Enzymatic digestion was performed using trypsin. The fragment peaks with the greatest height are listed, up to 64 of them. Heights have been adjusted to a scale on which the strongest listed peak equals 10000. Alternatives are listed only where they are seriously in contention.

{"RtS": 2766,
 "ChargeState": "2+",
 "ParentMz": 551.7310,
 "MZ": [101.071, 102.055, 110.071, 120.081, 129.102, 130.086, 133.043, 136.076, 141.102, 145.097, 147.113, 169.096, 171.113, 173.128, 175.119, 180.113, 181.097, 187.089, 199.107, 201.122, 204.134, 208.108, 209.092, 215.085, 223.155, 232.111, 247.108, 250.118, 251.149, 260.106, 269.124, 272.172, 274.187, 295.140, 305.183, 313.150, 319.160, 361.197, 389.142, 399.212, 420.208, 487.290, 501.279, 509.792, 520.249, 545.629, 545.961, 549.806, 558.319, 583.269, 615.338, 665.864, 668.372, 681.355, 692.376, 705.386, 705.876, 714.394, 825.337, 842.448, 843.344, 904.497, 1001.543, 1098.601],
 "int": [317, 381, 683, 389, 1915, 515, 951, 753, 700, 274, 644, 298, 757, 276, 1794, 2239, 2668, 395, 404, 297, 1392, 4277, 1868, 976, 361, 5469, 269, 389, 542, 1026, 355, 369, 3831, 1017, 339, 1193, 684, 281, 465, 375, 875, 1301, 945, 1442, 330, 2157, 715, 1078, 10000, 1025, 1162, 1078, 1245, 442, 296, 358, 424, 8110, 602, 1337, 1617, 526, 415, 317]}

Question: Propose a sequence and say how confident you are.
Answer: C[+57.0215]VEMYTDGK
Chance of being right: 0.99
Lower-ranked matches: none in contention

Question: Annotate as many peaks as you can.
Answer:
102.055  Imm-E
129.102  y_1-H2O
130.086  y_1-NH3
133.043  a_1
136.076  Imm-Y
147.113  y_1
204.134  y_2
232.111  a_2
260.106  b_2
319.160  y_3
420.208  y_4
583.269  y_5
825.337  y_7-H2O
843.344  y_7

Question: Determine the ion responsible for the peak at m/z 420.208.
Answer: Peak m/z 420.208 -> y_4: the last 4 residues (TDGK), charge 1+.

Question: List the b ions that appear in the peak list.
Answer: b2.